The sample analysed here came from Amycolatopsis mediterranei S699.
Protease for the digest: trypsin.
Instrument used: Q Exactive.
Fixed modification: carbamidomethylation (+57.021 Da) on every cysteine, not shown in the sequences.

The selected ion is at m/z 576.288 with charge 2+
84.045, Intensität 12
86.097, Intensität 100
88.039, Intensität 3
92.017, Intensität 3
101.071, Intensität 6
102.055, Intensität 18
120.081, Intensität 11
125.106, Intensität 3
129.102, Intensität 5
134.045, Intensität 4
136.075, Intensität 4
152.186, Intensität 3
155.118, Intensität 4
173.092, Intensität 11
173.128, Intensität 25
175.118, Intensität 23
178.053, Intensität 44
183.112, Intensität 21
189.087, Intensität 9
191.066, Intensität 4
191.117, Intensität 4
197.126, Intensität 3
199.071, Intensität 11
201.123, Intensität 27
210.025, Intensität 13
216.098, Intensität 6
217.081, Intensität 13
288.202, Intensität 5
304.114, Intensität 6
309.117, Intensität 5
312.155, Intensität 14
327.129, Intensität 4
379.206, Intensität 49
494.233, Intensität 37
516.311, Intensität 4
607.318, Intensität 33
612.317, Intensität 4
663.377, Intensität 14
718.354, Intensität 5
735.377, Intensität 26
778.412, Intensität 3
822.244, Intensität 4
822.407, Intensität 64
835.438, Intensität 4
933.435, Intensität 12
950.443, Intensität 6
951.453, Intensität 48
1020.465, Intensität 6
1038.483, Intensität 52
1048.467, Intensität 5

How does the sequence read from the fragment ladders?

The precursor ion at m/z 576.288 carries charge 2+, so its neutral mass is 1150.561 Da.

Starting from water plus a proton (19.018), the y series reads from the C-terminus:
y1 175.118: +156.100 = R
y3 379.206: +204.088 = a gap that could be F + G
y4 494.233: +115.027 = D
y5 607.318: +113.085 = L/I
y6 735.377: +128.059 = Q
y7 822.407: +87.030 = S
y8 951.453: +129.046 = E
y9 1038.483: +87.030 = S
Between the last y ion and the whole peptide (MH+): 113.09 = L/I

Result: LSESQLD[204.088]R, incomplete where a mass is shown. Mass does not tell L from I, so L stands for either.

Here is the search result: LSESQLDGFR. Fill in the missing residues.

204.088 = GF (calculated 204.090)
The whole peptide comes to 1150.562 Da, against 1150.561 measured.

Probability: 99%
Labelled peaks: imm. E-H2O 84.045; imm. L/I 86.097; imm. D 88.039; imm. Q 101.071; imm. E 102.055; imm. F 120.081; a2 173.128; y1 175.118; b2-H2O 183.112; internal SE-CO 189.087; internal SE-H2O 199.071; b2 201.123; internal SQ 216.098; internal SE 217.081; internal SES 304.114; b3-H2O 312.155; y3 379.206; y4 494.233; y5 607.318; y6-NH3 718.354; y6 735.377; y7 822.407; y8-H2O 933.435; y8 951.453; y9-H2O 1020.465; y9 1038.483